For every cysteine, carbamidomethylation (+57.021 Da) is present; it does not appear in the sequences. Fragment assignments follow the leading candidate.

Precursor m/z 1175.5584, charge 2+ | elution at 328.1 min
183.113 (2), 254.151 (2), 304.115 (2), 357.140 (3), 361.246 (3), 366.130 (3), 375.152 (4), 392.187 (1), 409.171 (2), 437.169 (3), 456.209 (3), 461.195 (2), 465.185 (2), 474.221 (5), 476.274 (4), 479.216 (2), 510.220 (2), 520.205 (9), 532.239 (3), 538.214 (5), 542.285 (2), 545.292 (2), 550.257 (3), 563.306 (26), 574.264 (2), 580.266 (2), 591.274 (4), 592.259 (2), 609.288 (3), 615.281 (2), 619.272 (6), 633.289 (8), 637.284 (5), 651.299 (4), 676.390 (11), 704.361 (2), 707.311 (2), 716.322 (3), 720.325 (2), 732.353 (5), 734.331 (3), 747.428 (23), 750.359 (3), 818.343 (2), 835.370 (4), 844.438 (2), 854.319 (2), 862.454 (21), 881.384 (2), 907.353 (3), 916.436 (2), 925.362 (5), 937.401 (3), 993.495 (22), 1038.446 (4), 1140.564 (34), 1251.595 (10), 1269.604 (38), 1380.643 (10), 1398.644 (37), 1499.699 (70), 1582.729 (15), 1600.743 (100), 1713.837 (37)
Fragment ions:
* 361.246 = y3
* 476.274 = y4
* 563.306 = y5
* 676.390 = y6
* 747.428 = y7
* 862.454 = y8
* 993.495 = y9
* 1140.564 = y10
* 1269.604 = y11
* 1398.644 = y12
* 1499.699 = y13
* 1600.743 = y14
* 1713.837 = y15
* 474.221 = b5
* 637.284 = b6
* 545.292 = y5-18
* 844.438 = y8-18
* 1251.595 = y11-18
* 1380.643 = y12-18
* 1582.729 = y14-18
* 183.113 = b2-18
* 254.151 = b3-18
* 456.209 = b5-18
* 619.272 = b6-18
* 732.353 = b7-18
* 609.288 = a6
* 304.115 = int. SDT
* 366.130 = int. SDY
* 375.152 = int. TASD
* 437.169 = int. ASDY
* 465.185 = int. FMDA
* 479.216 = int. SDYL
Top hit: VTASDYLTTEEFMDAISDTLK (0.99)
PTMs: none
Elemental formula: C102H160N22O39S
Calculated monoisotopic mass: 2349.0934 Da
Intensity explained: 84%
Bonds covered: 14 of 20
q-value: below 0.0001
Neutral mass: 2349.102 Da

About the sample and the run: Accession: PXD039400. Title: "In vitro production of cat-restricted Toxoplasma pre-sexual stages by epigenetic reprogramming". Species in the dataset: Homo sapiens and Toxoplasma gondii RH. Sample details: strain: RH AP2XII-1 mAID / AP2XI-2 mAID; material: infected human foreskin fibroblast cells; genotype: AP2XII-1 and AP2XI-2 conditional double knockdown (auxin-inducible degron); treatment: indole-3-acetic acid (AP2 depletion); time: 48 h; medium: DMEM with 10% fetal bovine serum. Proteolysis was carried out with trypsin. The instrument was Q Exactive HF.